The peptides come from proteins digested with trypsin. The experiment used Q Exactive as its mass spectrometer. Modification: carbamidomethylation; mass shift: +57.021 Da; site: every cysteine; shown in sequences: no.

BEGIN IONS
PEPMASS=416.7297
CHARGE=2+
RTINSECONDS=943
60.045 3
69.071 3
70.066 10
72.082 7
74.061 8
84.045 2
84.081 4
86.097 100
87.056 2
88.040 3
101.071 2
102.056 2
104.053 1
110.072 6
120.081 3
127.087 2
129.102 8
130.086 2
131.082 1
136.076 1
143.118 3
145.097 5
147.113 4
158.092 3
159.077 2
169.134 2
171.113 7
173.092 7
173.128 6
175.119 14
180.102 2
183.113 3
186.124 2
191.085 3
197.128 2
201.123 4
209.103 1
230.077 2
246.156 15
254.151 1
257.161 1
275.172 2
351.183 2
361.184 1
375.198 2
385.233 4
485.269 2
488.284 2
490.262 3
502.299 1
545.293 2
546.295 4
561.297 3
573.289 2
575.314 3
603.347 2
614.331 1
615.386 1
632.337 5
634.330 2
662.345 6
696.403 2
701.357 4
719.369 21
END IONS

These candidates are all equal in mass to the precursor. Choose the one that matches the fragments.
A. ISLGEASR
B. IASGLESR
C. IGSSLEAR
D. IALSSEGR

C
Compare the matched b and y ions: 4 for A, 3 for B, 8 for C and 3 for D.

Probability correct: 99%
Peak identities: 175.12 is y1; 246.16 is y2; 375.20 is y3; 488.28 is y4; 575.31 is y5; 662.35 is y6; 719.37 is y7; 171.11 is b2; 158.09 is y1-NH3; 701.36 is y7-H2O; 351.18 is y7-H2O(2+); 143.12 is a2; 173.13 is int SL-CO; 183.11 is int SL-H2O; 201.12 is int SL; 60.05 is imm. S; 84.05 is imm. E-H2O; 86.10 is imm. L/I; 102.06 is imm. E